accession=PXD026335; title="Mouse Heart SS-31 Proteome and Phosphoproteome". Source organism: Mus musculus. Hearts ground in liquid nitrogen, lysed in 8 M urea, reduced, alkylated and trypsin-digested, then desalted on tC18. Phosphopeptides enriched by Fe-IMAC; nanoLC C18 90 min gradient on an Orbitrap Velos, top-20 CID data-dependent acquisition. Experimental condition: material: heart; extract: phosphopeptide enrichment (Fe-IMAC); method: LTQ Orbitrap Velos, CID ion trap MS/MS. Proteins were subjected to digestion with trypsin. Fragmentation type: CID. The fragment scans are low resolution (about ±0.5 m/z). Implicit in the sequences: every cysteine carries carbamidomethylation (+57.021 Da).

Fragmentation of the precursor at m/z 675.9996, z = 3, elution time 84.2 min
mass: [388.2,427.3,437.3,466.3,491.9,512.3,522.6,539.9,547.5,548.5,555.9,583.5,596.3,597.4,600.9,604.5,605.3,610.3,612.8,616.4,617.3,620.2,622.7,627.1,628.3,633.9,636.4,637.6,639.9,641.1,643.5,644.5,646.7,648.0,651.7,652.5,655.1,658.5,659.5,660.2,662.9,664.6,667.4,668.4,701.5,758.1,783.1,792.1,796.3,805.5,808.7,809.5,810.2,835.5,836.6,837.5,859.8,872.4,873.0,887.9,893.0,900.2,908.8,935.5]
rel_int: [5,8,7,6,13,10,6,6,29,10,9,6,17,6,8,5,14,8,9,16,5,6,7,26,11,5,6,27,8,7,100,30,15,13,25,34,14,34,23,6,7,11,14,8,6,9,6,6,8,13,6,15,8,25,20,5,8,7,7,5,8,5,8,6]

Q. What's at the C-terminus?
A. Histidine, symbol H.

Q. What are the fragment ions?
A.
  643.5 parent-98^3
  652.5 b12-98^2
  547.5 b10-98^2 or y9-17^2
  835.5 y7
  805.5 b14-18^2
  491.9 y8^2
  512.3 y4
  555.9 y9^2
  758.1 b13^2
  908.8 y15^2
  701.5 b12^2

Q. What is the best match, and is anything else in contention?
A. LPPRVDS[Phospho]AQM[Oxidation]PLILDQH, firm

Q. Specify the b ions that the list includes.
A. b12 and b13.